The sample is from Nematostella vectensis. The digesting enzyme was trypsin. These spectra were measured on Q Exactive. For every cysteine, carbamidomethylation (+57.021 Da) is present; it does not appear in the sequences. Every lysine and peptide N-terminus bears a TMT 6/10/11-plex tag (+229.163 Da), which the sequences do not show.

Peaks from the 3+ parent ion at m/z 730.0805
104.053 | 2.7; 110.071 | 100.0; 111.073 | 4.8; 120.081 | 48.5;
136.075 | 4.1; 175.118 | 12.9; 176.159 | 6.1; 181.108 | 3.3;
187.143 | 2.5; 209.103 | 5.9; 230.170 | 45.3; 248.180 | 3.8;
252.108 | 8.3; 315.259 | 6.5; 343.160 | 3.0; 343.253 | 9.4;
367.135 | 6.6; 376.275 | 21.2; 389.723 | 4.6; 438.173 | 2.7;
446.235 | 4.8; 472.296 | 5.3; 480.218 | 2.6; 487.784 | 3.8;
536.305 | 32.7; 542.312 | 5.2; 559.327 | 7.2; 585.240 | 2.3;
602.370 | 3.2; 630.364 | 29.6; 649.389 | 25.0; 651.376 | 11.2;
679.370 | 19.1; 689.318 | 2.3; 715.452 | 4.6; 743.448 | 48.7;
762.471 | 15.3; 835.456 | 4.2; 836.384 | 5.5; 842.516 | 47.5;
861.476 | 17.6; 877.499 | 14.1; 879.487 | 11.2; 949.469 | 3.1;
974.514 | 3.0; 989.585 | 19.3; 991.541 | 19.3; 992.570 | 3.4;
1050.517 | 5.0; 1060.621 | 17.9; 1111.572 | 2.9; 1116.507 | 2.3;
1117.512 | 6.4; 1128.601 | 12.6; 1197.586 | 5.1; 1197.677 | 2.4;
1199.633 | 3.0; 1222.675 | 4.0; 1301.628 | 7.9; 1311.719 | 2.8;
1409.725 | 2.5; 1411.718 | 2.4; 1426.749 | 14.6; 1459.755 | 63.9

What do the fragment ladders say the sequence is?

The precursor, m/z 730.0805 with charge state 3+, has neutral mass 2187.220 Da.

Reading the y ions from the C-terminus, with water plus a proton (19.018) as the start:
y1 376.275: +357.257 = K(+229.16)
y2 536.305: +160.030 = C(+57.02)
y3 649.389: +113.084 = L/I
y4 762.471: +113.082 = L/I
y5 877.499: +115.028 = D
y6 991.541: +114.042 = N
y7 1128.601: +137.060 = H
y8 1199.633: +71.032 = A
Remainder from the last y ion to MH+: 988.59 = a gap that this step does not resolve

The b series goes from the N-terminus, and its starting value is a proton (1.007):
b1 343.253: +342.246 = L/I with the terminal +229.16
b2 472.296: +129.043 = E
b3 559.327: +87.031 = S
b4 630.364: +71.037 = A
b5 743.448: +113.084 = L/I
b6 842.516: +99.068 = V
b7 989.585: +147.069 = F
b8 1060.621: +71.036 = A
b9 1197.677: +137.056 = H
b10 1311.719: +114.042 = N
b11 1426.749: +115.030 = D

The match is the peptide LESAIVFAHNDLLCK. Its calculated mass is 2187.213 Da. The ladders do not distinguish L from I.

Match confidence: almost certain
Fragment ions: 110.07 [immonium H], 111.07 [immonium H isotope], 120.08 [immonium F], 181.11 [internal AH-CO], 209.10 [internal AH], 230.17 [intact tag], 252.11 [internal HN], 315.26 [a1], 343.16 [internal NDL], 343.25 [b1], 367.14 [internal HND], 376.28 [y1], 438.17 [internal AHND], 472.30 [b2], 480.22 [internal HNDL], 536.31 [y2], 559.33 [b3], 602.37 [a4], 630.36 [b4], 649.39 [y3], 715.45 [a5], 743.45 [b5], 762.47 [y4], 842.52 [b6], 877.50 [y5], 974.51 [y6-NH3], 989.59 [b7], 991.54 [y6], 1060.62 [b8], 1111.57 [y7-NH3], 1128.60 [y7], 1197.68 [b9], 1199.63 [y8], 1311.72 [b10], 1409.73 [b11-NH3], 1426.75 [b11]